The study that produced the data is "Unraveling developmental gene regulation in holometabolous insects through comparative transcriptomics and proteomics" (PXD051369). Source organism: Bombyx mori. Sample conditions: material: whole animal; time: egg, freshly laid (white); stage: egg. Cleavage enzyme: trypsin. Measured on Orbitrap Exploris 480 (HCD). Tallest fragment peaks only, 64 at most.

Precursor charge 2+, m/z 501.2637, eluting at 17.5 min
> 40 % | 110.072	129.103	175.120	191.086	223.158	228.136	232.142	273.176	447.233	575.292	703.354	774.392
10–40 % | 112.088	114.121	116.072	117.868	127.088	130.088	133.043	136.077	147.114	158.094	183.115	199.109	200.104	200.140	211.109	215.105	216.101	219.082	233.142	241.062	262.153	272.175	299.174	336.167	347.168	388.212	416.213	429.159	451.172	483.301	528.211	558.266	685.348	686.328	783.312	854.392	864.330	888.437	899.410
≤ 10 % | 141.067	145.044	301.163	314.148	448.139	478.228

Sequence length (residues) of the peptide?
A total of 9 residues.

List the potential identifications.
LNAQQNASR
Conf.: high

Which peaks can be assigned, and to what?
[(112.088, "R-NH3 immonium"), (158.094, "y1-NH3"), (175.120, "y1"), (200.140, "a2"), (211.109, "b2-NH3"), (228.136, "b2"), (262.153, "y2"), (299.174, "b3"), (314.148, "int. NAQ"), (447.233, "y4"), (558.266, "y5-NH3"), (575.292, "y5"), (685.348, "y6-H2O"), (686.328, "y6-NH3"), (703.354, "y6"), (774.392, "y7"), (888.437, "y8")]

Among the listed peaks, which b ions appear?
b2 and b3.

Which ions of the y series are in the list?
y1, y2, y4, y5, y6, y7 and y8.

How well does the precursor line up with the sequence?
The calculated m/z equals 501.2598; accordingly, the error equals +7.8 ppm.